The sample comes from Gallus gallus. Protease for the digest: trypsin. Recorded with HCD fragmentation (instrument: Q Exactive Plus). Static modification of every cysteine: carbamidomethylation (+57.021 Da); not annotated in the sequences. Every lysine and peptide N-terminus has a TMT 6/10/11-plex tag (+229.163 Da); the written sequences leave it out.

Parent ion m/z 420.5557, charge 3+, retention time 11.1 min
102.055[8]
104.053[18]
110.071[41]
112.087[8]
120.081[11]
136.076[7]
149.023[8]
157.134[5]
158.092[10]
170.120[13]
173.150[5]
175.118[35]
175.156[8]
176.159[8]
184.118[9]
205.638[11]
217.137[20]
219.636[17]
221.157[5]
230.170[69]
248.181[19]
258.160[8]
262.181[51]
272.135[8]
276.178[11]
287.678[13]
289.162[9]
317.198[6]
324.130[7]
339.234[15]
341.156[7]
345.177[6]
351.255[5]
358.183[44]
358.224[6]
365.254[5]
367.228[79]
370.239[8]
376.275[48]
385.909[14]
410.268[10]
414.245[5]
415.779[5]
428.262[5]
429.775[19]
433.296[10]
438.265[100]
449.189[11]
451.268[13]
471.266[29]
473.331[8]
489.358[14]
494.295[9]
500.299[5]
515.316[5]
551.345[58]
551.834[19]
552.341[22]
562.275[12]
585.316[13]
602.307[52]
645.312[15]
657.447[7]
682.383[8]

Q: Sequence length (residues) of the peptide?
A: It contains 8 residues.

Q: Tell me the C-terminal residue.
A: Arginine, i.e. R.

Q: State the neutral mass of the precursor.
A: Take the m/z, subtract 1.00728, multiply what remains by 3, and you get 1258.645 Da.

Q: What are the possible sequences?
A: HAIM(ox)ICNR
Certainty: 0.99

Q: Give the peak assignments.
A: [(438.27, "b2"), (367.23, "b1"), (230.17, "whole tag"), (551.35, "b3"), (110.07, "Imm-H"), (175.12, "y1"), (104.05, "Imm-M"), (219.64, "b2^2"), (645.31, "y5-CH4SO"), (339.23, "a1"), (562.28, "y4"), (276.18, "b3^2"), (449.19, "y3"), (158.09, "y1-NH3"), (410.27, "a2"), (289.16, "y2"), (184.12, "b1^2"), (112.09, "Imm-R-NH3"), (272.14, "y2-NH3")]